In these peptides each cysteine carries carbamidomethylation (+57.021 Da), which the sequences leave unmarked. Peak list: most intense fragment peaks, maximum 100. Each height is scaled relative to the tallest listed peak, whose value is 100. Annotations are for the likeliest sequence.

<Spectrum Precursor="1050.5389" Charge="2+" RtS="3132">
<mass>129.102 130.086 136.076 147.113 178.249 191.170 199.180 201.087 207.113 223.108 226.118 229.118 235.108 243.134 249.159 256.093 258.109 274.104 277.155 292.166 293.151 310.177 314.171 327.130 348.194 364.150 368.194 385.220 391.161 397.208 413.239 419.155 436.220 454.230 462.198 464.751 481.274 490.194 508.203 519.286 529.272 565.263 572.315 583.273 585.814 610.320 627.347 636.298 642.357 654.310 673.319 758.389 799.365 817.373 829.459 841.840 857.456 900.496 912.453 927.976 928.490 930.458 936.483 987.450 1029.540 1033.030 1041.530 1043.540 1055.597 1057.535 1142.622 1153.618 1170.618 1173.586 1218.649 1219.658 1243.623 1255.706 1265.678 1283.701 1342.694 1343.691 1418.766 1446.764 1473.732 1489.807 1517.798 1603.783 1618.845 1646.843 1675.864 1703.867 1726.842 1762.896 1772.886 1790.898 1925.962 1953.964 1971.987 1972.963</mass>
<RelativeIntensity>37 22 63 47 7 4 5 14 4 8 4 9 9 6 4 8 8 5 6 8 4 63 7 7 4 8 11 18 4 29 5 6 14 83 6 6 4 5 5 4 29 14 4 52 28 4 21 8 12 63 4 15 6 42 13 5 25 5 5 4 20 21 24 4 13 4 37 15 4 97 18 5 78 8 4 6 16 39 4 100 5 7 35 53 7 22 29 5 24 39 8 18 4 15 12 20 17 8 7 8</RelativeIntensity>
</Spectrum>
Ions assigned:
* 147.113 = y1+
* 310.177 = y2+
* 397.208 = y3+
* 454.230 = y4+
* 583.273 = y5+
* 654.310 = y6+
* 817.373 = y7+
* 930.458 = y8+
* 1043.540 = y9+
* 1243.623 = y11+
* 1342.694 = y12+
* 1473.732 = y13+
* 936.483 = y16++
* 229.118 = b2+
* 385.220 = b3+
* 627.347 = b5+
* 758.389 = b6+
* 857.456 = b7+
* 928.490 = b8+
* 1057.535 = b9+
* 529.272 = b9++
* 1170.618 = b10+
* 585.814 = b10++
* 1283.701 = b11+
* 642.357 = b11++
* 1446.764 = b12+
* 1517.798 = b13+
* 1646.843 = b14+
* 1703.867 = b15+
* 1790.898 = b16+
* 1953.964 = b17+
* 129.102 = y1-H2O+
* 130.086 = y1-NH3+
* 292.166 = y2-H2O+
* 293.151 = y2-NH3+
* 436.220 = y4-H2O+
* 565.263 = y5-H2O+
* 636.298 = y6-H2O+
* 799.365 = y7-H2O+
* 912.453 = y8-H2O+
* 927.976 = y16-NH3++
* 368.194 = b3-NH3+
* 481.274 = b4-NH3+
* 610.320 = b5-NH3+
* 1772.886 = b16-H2O+
* 829.459 = a7+
* 900.496 = a8+
* 1029.540 = a9+
* 1142.622 = a10+
* 1255.706 = a11+
* 1418.766 = a12+
* 1489.807 = a13+
* 1618.845 = a14+
* 1675.864 = a15+
* 1762.896 = a16+
* 1925.962 = a17+
* 1041.530 = p-H2O++
* 201.087 = int. AE
* 207.113 = int. YA-CO
* 235.108 = int. YA
* 243.134 = int. LE
* 249.159 = int. LY-CO
* 256.093 = int. EGS-H2O
* 258.109 = int. AEG
* 274.104 = int. EGS
* 277.155 = int. LY
* 314.171 = int. AEL
* 348.194 = int. LYA
* 364.150 = int. YAE
* 413.239 = int. VAEL
* 519.286 = int. ELLY
* 136.076 = imm(Y)
* 1343.691 = y12+ iso1
Likeliest peptide: IDRLEMVAELLYAEGSYK 99%
Calculated mass: 2099.0609 Da
Mass error: +1.1 ppm
Matched intensity: 92%
Backbone bonds with an ion: 15 of 17
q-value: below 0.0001
Observed mass: 2099.063 Da
Stretches of unproven order: I1-D2, L4-E5

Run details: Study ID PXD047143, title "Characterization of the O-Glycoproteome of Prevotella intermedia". The sample comes from Prevotella intermedia ATCC 25611 = DSM 20706. Experimental condition: strain: ATCC 25611. Protein cleavage by trypsin. Instrument for these spectra: Orbitrap Fusion Lumos.